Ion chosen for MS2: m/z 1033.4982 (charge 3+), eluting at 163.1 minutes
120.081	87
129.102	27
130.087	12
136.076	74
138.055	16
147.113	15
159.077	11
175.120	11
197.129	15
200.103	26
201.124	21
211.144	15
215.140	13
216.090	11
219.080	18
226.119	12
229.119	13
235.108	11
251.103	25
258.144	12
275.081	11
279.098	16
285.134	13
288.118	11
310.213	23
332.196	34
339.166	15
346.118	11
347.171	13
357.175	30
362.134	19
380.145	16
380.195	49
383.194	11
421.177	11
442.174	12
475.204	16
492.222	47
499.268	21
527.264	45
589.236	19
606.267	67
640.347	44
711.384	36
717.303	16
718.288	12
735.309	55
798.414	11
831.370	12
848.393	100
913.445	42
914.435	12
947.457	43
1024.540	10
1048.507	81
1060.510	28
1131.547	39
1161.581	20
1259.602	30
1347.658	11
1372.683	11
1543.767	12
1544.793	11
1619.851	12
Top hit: LEHFIASDFAQIDYTDAITVLENC[+57.0215]GQK 0.99
Modified residues: carbamidomethylation on C24; Elemental formula: C137H208N34O46S; Error: +0.8 ppm; Intensity explained: 85%; Backbone bonds with an ion: 20 of 26; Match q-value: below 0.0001
What each peak is:
848.393: y7+
120.081: immonium F
1048.507: y9+
136.076: immonium Y
606.267: y5+
735.309: y6+
380.195: b3+
492.222: y4+
527.264: b4+
640.347: b5+
947.457: y8+
913.445: b8+
1131.547: b10+
711.384: b6+
332.196: y3+
1259.602: b11+
357.175: internal-QID
1060.510: b9+
129.102: y1-H2O+
200.103: internal-AQ
251.103: internal-DY-CO
201.124: internal-TV
499.268: a4+
1161.581: y10+
589.236: y5-NH3+
362.134: internal-DYT-H2O
717.303: y6-H2O+
279.098: internal-DY
380.145: internal-DYT
475.204: y4-NH3+
147.113: y1+
215.140: a2+
229.119: internal-ID
285.134: internal-HF
347.171: internal-FAQ
258.144: y2-NH3+
130.087: y1-NH3+
831.370: y7-NH3+
718.288: y6-NH3+
288.118: internal-TDA
1347.658: y12+
275.081: internal-NC[+57.0215]
1372.683: b12+
798.414: b7+
159.077: internal-AS
346.118: internal-C[+57.0215]GQ

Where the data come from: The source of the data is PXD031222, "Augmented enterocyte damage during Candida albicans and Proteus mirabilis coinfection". The study's record names Candida albicans and Proteus mirabilis HI4320. Sample conditions: strain: HI4320; medium: KBM cell culture medium; treatment: none (unconditioned medium); time: 5 h. The digestion used trypsin. These spectra were measured on Q Exactive HF.